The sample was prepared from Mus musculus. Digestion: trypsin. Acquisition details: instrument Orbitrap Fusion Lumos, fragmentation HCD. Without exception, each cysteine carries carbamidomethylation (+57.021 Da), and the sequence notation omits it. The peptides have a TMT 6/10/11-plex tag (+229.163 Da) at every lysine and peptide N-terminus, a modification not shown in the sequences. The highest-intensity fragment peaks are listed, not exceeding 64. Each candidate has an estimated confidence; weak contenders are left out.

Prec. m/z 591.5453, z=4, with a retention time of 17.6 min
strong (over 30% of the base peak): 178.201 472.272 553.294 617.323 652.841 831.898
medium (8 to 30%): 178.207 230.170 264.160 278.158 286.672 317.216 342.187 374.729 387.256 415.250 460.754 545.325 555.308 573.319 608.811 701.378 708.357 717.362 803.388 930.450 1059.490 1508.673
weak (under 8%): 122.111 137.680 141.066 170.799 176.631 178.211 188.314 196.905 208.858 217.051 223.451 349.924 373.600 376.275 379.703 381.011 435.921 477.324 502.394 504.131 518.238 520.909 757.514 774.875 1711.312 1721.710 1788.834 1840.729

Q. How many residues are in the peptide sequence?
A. 20 amino acid residues.

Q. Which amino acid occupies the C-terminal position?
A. K, that is, lysine.

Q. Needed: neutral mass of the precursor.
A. Multiplying (m/z − 1.00728) by 4 gives a neutral mass of 2362.152 Da.

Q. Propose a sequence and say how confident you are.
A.
1. GGAGTQGGDEAQGQGDDRTK (very strong)

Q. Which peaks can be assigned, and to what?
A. 376.275: y1; 477.324: y2; 317.216: y3^2; 374.729: y4^2; 460.754: y6^2; 553.294: y8^2; 617.323: y9^2; 652.841: y10^2; 717.362: y11^2; 774.875: y12^2; 803.388: y13^2; 831.898: y14^2; 415.250: b3; 472.272: b4; 573.319: b5; 701.378: b6; 930.450: b9; 1059.490: b10; 608.811: y9-NH3^2; 708.357: y11-H2O^2; 555.308: b5-H2O; 387.256: a3; 545.325: a5; 230.170: whole tag

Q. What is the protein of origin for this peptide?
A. E3 ubiquitin-protein ligase TRIM56 (Trim56, Q80VI1), residues 383 to 402.

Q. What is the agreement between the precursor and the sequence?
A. We calculate m/z 591.5451, so the error is +0.3 ppm.